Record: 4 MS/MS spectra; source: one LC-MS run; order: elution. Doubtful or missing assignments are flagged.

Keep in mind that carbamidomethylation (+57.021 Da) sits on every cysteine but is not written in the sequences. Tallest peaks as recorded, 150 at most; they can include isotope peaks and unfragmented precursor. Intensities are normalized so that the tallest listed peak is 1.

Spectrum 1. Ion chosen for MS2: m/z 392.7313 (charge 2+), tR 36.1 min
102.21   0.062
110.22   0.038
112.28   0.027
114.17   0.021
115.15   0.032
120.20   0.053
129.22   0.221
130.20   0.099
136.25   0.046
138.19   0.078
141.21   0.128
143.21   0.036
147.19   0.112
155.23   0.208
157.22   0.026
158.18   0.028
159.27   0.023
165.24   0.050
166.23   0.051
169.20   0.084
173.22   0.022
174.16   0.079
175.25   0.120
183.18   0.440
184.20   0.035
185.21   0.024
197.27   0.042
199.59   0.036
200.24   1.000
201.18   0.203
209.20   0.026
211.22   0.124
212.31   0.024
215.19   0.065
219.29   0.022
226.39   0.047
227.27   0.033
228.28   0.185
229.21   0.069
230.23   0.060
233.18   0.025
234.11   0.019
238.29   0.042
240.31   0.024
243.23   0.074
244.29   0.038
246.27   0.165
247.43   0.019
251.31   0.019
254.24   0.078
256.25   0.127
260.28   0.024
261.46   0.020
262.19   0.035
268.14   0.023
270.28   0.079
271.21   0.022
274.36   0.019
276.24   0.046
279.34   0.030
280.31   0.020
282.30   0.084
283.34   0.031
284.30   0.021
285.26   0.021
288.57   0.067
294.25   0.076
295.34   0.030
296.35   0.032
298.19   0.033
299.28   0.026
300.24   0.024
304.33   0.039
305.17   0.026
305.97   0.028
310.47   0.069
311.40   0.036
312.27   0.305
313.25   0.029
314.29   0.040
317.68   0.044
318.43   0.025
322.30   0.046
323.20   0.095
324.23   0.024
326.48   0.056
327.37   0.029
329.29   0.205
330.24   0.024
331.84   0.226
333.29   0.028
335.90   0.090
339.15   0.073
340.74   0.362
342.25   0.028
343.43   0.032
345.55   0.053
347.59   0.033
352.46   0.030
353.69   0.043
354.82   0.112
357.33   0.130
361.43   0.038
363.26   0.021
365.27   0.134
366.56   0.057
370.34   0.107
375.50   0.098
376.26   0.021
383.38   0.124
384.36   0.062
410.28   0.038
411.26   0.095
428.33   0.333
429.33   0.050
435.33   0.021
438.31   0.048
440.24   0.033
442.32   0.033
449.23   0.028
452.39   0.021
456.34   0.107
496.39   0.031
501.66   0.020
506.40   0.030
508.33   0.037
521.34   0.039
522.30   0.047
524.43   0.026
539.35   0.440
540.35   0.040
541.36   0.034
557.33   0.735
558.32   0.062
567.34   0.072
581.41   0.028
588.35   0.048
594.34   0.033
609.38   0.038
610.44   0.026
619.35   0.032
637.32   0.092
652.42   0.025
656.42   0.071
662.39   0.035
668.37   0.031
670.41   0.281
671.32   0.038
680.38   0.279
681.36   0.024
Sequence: NLEALPK (confident, 99%)
Peak labels: y(1)-H2O at 129.22; y(1) at 147.19; a(2) at 200.24; b(2)-NH3 at 211.22; b(2) at 228.28; a(3) at 329.29; y(6)++ at 335.90; y(3) or b(3) at 357.33; b(4)-NH3 or y(4)-NH3 at 411.26; y(4) at 428.33; y(4) isotope at 429.33; y(5) at 557.33; y(5) isotope at 558.32; y(6) at 670.41; y(6) isotope at 671.32

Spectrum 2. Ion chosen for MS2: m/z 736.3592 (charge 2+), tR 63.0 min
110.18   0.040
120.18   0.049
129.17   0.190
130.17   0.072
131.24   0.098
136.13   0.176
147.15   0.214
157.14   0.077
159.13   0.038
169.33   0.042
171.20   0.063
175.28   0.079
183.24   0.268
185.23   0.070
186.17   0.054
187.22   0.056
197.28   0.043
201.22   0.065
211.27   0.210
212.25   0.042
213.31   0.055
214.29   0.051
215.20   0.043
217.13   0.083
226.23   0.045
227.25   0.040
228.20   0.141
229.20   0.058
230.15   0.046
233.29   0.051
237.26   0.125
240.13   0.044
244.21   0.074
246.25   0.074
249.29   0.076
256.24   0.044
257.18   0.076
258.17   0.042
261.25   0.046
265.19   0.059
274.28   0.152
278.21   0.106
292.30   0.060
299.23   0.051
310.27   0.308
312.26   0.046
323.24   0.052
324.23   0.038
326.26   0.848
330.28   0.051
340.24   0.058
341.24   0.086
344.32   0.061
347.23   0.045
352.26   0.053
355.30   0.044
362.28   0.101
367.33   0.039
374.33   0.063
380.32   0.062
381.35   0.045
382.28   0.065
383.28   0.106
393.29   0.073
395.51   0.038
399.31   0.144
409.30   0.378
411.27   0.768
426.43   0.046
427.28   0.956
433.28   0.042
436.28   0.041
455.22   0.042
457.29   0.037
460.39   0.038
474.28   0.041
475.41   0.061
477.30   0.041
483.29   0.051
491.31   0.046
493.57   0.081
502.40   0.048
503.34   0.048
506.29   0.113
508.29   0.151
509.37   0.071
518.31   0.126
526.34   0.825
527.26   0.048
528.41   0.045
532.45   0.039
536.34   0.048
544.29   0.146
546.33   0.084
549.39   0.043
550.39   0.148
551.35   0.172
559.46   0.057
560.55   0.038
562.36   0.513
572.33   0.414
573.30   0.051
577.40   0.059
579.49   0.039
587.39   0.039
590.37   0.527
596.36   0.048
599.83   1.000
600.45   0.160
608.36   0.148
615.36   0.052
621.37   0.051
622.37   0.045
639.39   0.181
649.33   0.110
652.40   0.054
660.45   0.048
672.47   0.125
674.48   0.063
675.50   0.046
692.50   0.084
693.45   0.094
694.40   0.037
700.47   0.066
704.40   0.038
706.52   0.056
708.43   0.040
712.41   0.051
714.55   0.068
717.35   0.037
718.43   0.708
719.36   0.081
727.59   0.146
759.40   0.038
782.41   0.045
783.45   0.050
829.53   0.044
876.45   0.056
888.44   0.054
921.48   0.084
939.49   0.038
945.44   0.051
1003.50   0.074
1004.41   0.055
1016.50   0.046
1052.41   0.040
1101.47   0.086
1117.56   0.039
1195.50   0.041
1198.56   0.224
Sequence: ICPPQGIEAPMMK (confident, 99%)
Peak labels: y(1)-H2O at 129.17; y(1) at 147.15; a(2) at 246.25; b(2)-H2O at 256.24; b(2) at 274.28; y(2) at 278.21; y(3) at 409.30; y(4) at 506.29; y(10)++ at 551.35; y(5) at 577.40; b(5) at 596.36; y(11)++ at 599.83; parent-H2O++ at 727.59; y(8) at 876.45; y(10) at 1101.47; y(11) at 1198.56

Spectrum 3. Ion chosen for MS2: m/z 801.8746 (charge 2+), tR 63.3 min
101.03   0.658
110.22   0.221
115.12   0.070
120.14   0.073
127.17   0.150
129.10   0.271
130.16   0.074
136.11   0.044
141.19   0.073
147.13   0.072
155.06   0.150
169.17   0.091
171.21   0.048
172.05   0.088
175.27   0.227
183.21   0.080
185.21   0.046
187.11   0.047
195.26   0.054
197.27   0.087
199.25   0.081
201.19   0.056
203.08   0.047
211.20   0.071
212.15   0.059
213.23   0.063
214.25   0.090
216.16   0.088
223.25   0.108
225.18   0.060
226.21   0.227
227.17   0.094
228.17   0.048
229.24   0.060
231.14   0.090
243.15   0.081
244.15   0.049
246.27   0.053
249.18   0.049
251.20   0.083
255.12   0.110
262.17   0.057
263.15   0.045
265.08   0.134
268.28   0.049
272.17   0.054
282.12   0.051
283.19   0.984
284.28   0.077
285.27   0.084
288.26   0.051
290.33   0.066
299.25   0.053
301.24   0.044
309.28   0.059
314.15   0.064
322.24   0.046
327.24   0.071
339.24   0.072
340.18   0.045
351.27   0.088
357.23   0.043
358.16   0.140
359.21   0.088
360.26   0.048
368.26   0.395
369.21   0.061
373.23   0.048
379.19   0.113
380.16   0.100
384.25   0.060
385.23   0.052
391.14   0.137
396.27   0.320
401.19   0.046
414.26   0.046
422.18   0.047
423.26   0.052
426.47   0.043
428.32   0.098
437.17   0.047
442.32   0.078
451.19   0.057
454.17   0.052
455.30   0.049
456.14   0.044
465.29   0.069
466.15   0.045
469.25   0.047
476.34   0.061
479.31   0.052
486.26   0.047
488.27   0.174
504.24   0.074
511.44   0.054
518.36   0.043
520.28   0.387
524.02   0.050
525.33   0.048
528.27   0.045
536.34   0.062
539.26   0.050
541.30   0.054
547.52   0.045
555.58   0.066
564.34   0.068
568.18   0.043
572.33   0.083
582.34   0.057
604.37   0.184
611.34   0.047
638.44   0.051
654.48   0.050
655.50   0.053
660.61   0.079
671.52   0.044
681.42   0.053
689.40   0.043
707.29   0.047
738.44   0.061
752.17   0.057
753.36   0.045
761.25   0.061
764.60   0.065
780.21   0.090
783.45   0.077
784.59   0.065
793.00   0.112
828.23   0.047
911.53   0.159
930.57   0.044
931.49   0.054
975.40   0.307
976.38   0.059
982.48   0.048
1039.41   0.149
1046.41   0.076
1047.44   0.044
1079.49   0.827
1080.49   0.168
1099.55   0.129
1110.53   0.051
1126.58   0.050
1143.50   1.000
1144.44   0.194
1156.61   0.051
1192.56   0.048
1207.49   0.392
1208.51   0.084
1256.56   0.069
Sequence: GPQLPAPNM[Oxidation]LM[Oxidation]MDR (tentative, 50%); GPQLPAPNM[Oxidation]LMM[Oxidation]DR (tentative, 45%)
Peak labels, assuming the first: a(2) at 127.17; b(2) at 155.06; y(1) at 175.27; a(3) at 255.12; b(3)-H2O at 265.08; y(2)-H2O at 272.17; b(3) at 283.19; a(4) at 368.26; b(4)-NH3 at 379.19; b(4) at 396.27; a(5) at 465.29; b(5)-NH3 at 476.34; y(8)++ at 520.28; a(6) at 536.34; b(6) at 564.34; y(4) at 568.18; y(10)++ at 604.37; y(5) at 681.42; parent-H2O++ at 793.00; y(8) at 1039.41; y(9) at 1110.53; y(10) at 1207.49; y(10) isotope at 1208.51

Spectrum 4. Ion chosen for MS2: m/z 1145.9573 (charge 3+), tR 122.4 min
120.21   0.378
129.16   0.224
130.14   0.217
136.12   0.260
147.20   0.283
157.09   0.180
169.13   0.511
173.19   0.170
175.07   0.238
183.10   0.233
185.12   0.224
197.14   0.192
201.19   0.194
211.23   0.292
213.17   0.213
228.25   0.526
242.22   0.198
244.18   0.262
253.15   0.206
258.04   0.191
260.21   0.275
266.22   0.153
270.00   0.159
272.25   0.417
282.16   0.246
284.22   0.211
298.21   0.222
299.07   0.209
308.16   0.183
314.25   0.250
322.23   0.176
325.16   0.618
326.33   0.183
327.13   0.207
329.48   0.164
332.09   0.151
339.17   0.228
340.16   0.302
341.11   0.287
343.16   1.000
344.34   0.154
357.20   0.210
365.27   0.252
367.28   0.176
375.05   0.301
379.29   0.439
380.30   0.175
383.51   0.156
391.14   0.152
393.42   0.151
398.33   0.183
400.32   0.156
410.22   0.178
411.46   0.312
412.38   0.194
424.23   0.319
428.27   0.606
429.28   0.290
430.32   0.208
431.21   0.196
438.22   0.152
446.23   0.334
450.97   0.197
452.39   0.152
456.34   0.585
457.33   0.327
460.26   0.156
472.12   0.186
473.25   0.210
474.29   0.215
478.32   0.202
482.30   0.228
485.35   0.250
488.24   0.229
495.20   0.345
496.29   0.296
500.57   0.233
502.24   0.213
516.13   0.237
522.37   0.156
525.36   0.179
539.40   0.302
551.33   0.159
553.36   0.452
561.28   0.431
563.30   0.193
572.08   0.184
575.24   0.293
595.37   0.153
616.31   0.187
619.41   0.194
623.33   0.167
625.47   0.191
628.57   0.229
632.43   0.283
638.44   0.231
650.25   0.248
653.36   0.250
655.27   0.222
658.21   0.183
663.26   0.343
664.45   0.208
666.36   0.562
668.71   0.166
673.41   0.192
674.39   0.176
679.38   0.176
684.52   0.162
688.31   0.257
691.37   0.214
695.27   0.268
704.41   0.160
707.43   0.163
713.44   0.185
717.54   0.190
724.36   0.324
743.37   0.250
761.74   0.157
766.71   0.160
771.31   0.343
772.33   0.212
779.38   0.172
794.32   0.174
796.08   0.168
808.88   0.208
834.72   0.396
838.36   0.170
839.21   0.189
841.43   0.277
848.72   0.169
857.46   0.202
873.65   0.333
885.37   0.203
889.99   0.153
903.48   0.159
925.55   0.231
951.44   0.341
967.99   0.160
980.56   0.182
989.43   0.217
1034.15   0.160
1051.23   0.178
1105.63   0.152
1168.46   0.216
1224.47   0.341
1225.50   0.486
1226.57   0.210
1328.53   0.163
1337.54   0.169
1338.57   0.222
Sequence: AITGLPLPAPVINAPSVM[Oxidation]INLIGSELNYDWLK (fairly confident, 90%)
Peak labels: Y immonium at 136.12; a(2) at 157.09; b(2) at 185.12; y(2) at 260.21; b(4)-H2O at 325.16; b(4) at 343.16; y(3)-H2O at 428.27; b(5)-H2O at 438.22; y(3) at 446.23; b(5) at 456.34; b(6) at 553.36; y(4) at 561.28; b(7) at 666.36; y(5) at 724.36; y(6) at 838.36; y(7) at 951.44; y(10) at 1224.47

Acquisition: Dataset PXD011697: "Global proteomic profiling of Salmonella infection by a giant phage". Sample from Salmonella phage SPN3US. Recorded for this sample: material: cells; medium: M9CA medium with glucose. Digest: trypsin. Mass spectrometer: Orbitrap Fusion Lumos. Expect fragment mass errors of up to 0.5 m/z.